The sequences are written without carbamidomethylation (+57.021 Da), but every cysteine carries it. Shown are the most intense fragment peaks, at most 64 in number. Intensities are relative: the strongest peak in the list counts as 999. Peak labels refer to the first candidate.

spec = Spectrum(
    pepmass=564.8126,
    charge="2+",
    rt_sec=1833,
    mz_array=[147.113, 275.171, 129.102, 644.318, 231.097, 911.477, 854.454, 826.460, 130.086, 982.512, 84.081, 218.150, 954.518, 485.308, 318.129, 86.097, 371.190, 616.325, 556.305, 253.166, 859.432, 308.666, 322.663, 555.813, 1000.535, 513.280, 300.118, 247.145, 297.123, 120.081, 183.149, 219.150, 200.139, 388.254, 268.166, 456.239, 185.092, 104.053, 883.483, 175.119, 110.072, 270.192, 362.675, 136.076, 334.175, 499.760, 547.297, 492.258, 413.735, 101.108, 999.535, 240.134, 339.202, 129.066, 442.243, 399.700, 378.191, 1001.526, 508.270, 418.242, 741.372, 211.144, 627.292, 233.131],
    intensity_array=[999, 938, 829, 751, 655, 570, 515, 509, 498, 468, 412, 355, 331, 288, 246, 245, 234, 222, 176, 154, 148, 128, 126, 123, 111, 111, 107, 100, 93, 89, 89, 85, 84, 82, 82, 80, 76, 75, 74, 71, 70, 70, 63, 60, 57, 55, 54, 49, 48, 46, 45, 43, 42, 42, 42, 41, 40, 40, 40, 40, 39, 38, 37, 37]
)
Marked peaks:
- 147.11: y1+ +K
- 218.15: y2+ +A
- 275.17: y3+ +G
- 388.25: y4+ +I
- 485.31: y5+ +P
- 859.43: y8+ +ENM
- 508.27: y9++ +R
- 270.19: b2+ +LR
- 513.28: b4+ +EN
- 644.32: b5+ +M
- 322.66: b5++
- 741.37: b6+ +P
- 371.19: b6++
- 854.45: b7+ +I
- 911.48: b8+ +G
- 456.24: b8++
- 982.51: b9+ +A
- 129.10: y1-H2O+
- 130.09: y1-NH3+
- 200.14: y2-H2O+
- 499.76: y9-NH3++
- 253.17: b2-NH3+
- 627.29: b5-NH3+
- 362.68: b6-NH3++
- 616.33: a5+
- 826.46: a7+
- 883.48: a8+
- 954.52: a9+
- 555.81: precursor-H2O++
- 556.31: precursor-NH3++
- 129.07: int. GA
- 183.15: int. PI-CO
- 211.14: int. PI
- 268.17: int. PIG
- 339.20: int. PIGA
- 84.08: immonium K-NH3
- 86.10: immonium L/I
- 101.11: immonium K
- 104.05: immonium M
Top candidate: LRENMPIGAK, very strong, 99%
Error: -1.3 ppm
Explained intensity: 81%
Bond coverage: 8 of 9
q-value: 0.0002
Protein match: Large ribosomal subunit protein uL5 (rplE, A0ABX6EKJ4)
Position in protein: 140-149
Neutral mass: 1127.611 Da
Order not shown by the fragments: E3-N4

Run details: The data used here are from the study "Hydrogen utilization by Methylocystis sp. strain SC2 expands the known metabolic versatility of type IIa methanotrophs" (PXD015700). The biological source of the sample is Methylocystis hydrogenophila. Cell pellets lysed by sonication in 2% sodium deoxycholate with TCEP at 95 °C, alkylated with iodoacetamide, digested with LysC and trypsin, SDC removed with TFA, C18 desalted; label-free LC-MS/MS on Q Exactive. The sample: strain: SC2; material: cells. The protease used was trypsin. Which instrument? Q Exactive.